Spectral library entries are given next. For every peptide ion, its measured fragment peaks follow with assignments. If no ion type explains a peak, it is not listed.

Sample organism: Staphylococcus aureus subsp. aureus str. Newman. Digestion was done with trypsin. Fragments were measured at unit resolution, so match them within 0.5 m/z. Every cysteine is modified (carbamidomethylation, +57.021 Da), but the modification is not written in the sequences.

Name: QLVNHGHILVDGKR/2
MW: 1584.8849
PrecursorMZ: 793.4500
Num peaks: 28
360.27 23 y(3)
475.30 4 y(4)
566.42 5 y(10)^2
575.57 5 b(5)-17
623.49 7 y(11)^2
632.54 3 b(6)-17
673.02 4 y(12)^2
687.50 11 y(6)
729.58 7 y(13)^2
769.53 4 b(7)-17
784.80 100 prec-18^2
800.68 3 y(7)
882.64 5 b(8)-17
899.61 2 b(8)
937.66 7 y(8)
994.75 13 y(9)
1094.80 4 b(10)-17
1131.86 5 y(10)
1208.91 8 b(11)-18
1209.79 24 b(11)-17
1210.90 2 b(11)-17 13C
1226.92 5 b(11)
1245.76 3 y(11)
1246.62 1 y(11) 13C
1393.89 4 b(13)-18
1395.05 5 b(13)-17
1396.10 2 b(13)-17 13C
1411.88 1 b(13)
Reliability: secure, 99%

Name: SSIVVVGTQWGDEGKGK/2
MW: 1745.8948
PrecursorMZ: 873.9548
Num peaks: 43
270.18 7 b(3)-18
288.19 6 b(3)
359.21 5 a(4)
369.21 8 b(4)-18
387.25 12 b(4)
389.28 6 y(4)
468.36 13 b(5)-18
486.30 11 b(5)
500.34 6 y(5)-18
518.28 16 y(5)
519.38 3 y(5) 13C
581.93 4 y(11)^2
585.50 4 b(6)
633.44 4 y(6)
680.95 23 y(13)^2
690.43 16 y(7)
725.53 5 b(8)-18
730.39 13 y(14)^2
853.56 7 b(9)-18
858.54 6 y(8)-18
987.57 7 y(9)-17
1004.68 9 y(9)
1005.62 3 y(9) 13C
1039.74 3 b(10)-18
1057.79 4 b(10)
1087.66 2 y(10)-18
1105.65 15 y(10)
1106.63 4 y(10) 13C
1114.68 2 b(11)
1144.61 16 y(11)-18
1162.63 100 y(11)
1163.62 21 y(11) 13C
1229.76 6 b(12)
1243.78 6 y(12)-18
1261.76 54 y(12)
1262.68 18 y(12) 13C
1342.87 5 y(13)-18
1358.80 3 b(13)
1360.81 22 y(13)
1361.88 8 y(13) 13C
1441.88 1 y(14)-18
1459.79 6 y(14)
1543.96 3 b(15)
Reliability: secure, 99%

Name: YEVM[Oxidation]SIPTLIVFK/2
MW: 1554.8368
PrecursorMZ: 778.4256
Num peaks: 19
293.11 5 b(2)
294.27 2 y(2)
393.32 4 y(3)
506.46 3 y(4)
539.29 7 b(4)
626.48 4 b(5)
632.40 28 y(11)^2
711.40 4 a(6)
721.50 25 b(6)-18
739.43 12 b(6)
817.61 100 y(7)
818.73 2 y(7) 13C
930.72 15 y(8)
1000.71 3 y(9)-17
1001.72 2 y(9)-17 13C
1017.75 30 y(9)
1164.79 19 y(10)
1244.71 3 b(11)-18
1263.84 6 y(11)
Reliability: secure, 99%